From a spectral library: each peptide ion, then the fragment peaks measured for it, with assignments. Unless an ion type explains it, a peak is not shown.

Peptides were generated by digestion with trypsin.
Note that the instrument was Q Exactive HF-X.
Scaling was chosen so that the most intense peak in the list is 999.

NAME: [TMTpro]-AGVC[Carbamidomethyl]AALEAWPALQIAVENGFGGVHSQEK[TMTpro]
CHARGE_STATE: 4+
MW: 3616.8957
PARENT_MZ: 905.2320
#m/e,Abundance,ion
159.092,259,immonium W
169.097,116,int PA
242.150,59,int LQ
243.134,75,int LE
282.182,113,int PAL
314.171,43,int ALE
410.241,211,int PALQ
451.321,127,y1
523.325,82,int PALQI
532.342,116,b3
580.365,54,y2
594.362,57,int PALQIA
692.372,190,b4
708.422,52,y3
763.410,519,b5
795.455,169,y4
834.447,999,b6
932.513,232,y5
947.531,360,b7
1076.574,342,b8
1088.601,45,y7
1145.627,108,y8
1147.612,519,b9
1292.694,60,y9
1305.696,59,a10
1333.692,227,b10
1349.715,143,y10
1463.759,151,y11
1592.800,204,y12
1691.869,206,y13
1745.888,58,y14-17
1762.908,324,y14
1875.990,138,y15
1987.027,65,y16-17
2268.203,101,y19-17
2285.224,290,y19
How sure: 99%

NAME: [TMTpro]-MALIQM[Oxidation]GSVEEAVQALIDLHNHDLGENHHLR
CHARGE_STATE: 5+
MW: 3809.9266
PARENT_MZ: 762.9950
#m/e,Abundance,ion
205.064,64,int M[Oxidation]G
259.093,60,int EE
436.255,103,b1
507.293,346,b2
592.382,60,a3
620.377,999,b3
733.460,449,b4
861.519,165,b5
862.431,90,y7
975.514,139,y8
1008.554,106,b6
1227.601,95,y10
1341.642,99,y11
1478.702,215,y12
1591.784,189,y13
1706.813,156,y14
1819.898,190,y15
1932.980,255,y16
2004.019,480,y17
2115.052,433,y18-17
2132.074,239,y18
2231.146,207,y19
2302.180,157,y20
2431.221,159,y21
How sure: 99%

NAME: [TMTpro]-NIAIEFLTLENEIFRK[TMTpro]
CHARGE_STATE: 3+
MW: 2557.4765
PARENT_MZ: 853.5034
#m/e,Abundance,ion
120.081,47,immonium F
419.258,108,b1
451.320,131,y1
532.343,70,b2
603.380,115,b3
699.437,89,b4-17
716.464,83,b4
845.508,96,b5
992.575,54,b6
1110.661,74,y6
1239.701,61,y7
1352.795,50,y8
1453.838,105,y9
1566.922,63,y10
1713.990,91,y11
1843.031,116,y12
1956.116,102,y13
2027.155,114,y14
2558.487,999,precursor
How sure: 98%

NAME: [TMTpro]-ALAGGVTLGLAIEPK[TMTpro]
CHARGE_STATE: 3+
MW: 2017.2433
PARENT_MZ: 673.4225
#m/e,Abundance,ion
171.113,43,int LG
187.144,27,int TL-28
215.139,37,int TL
243.134,22,int IE
272.161,93,int TLG
274.690,57,y2^2+
305.215,98,cleaved tag
376.251,44,b1
451.320,225,y1
489.336,92,b2
548.373,999,y2
560.373,98,b3
617.396,45,b4
659.406,160,y3-18
677.415,184,y3
745.489,39,a6
773.484,454,b6
790.500,124,y4
856.523,624,b7-18
861.536,31,y5
874.533,746,b7
969.607,345,b8-18
1044.638,573,b9
How sure: 99%

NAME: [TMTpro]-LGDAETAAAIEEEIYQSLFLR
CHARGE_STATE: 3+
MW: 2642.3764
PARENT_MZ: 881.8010
#m/e,Abundance,ion
120.081,78,immonium F
136.076,88,immonium Y
175.119,211,y1
241.082,54,int EE-18
243.134,98,int IE
259.092,80,int EE
288.203,93,y2
372.177,47,int IEE
388.136,82,int EEE
418.299,57,b1
435.272,222,y3
548.356,123,y4
590.347,250,b3
635.387,241,y5
661.384,265,b4
763.446,205,y6
790.427,328,b5
873.465,872,b6-18
891.475,477,b6
926.510,590,y7
944.502,999,b7-18
962.512,421,b7
1015.536,54,b8-18
1033.550,887,b8
1039.595,258,y8
1104.586,706,b9
1168.639,220,y9
1217.669,188,b10
1297.679,290,y10
1408.711,100,y11-18
1426.725,404,y11
1539.806,164,y12
1604.801,46,b13
1610.845,92,y13
How sure: 99%

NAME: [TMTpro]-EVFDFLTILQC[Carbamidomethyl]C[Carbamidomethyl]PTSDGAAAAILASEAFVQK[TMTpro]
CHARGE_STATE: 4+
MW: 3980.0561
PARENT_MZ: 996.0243
#m/e,Abundance,ion
120.081,191,immonium F
197.129,46,int LT-18
215.139,36,int LT
242.150,44,int LQ
401.170,62,int PTSD
434.258,58,b1
451.320,320,y1
529.226,44,int PTSDGA
533.326,101,b2
562.352,105,y2-17
579.379,433,y2
678.448,269,y3
680.395,86,b3
795.422,549,b4
825.516,249,y4
896.554,178,y5
942.491,500,b5
1025.595,69,y6
1055.574,330,b6
1112.628,162,y7
1138.612,999,b7-18
1156.623,488,b7
1183.666,133,y8
1251.696,458,b8-18
1269.707,131,b8
1296.752,124,y9
1382.792,154,b9
1409.835,51,y10
1480.866,46,y11
1510.850,34,b10
1551.911,33,y12
1670.880,89,b11
How sure: 99%